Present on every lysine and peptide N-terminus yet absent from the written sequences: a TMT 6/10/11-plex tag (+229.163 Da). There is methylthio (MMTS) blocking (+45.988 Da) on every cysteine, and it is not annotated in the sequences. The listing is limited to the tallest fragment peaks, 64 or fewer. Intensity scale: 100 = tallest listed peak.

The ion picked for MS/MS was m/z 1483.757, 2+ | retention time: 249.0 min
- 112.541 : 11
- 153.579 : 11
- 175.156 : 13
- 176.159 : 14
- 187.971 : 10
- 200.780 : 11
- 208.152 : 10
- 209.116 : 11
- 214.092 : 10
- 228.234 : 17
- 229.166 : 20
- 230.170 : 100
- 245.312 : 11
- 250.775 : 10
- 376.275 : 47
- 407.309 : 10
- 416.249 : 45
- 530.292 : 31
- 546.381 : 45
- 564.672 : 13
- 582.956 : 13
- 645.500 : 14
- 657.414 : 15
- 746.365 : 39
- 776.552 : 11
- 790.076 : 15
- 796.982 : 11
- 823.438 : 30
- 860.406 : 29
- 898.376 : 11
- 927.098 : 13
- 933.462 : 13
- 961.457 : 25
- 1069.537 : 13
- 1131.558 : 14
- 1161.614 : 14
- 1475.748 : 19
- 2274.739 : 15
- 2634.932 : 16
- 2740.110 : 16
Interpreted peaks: tag ion 230.170, y1 376.275, b1 416.249, b2 530.292, y3 546.381, y4-NH3 657.414, b4 746.365, y5 823.438, b5 860.406, a6 933.462, b6 961.457, b8 1131.558, y11-NH3 1475.748
Proposed peptide: WNTDNTLGTEIAIEDQICQGLK - fairly high
Mods: only the fixed ones
Calculated monoisotopic mass: 2965.4931 Da
Intensity explained: 57%
Bond coverage: 9 of 21
Taxon: Oryctolagus cuniculus
Neutral mass: 2965.499 Da

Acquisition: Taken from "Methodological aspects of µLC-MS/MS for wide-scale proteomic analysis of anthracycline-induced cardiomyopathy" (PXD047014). Biological source: Oryctolagus cuniculus. Recorded for this sample: strain: New Zealand White; material: left ventricular myocardium; tmt channels: daunorubicin-treated and saline control, 3 animals each. Digested with trypsin. The spectra come from Q Exactive, and fragmentation was by HCD.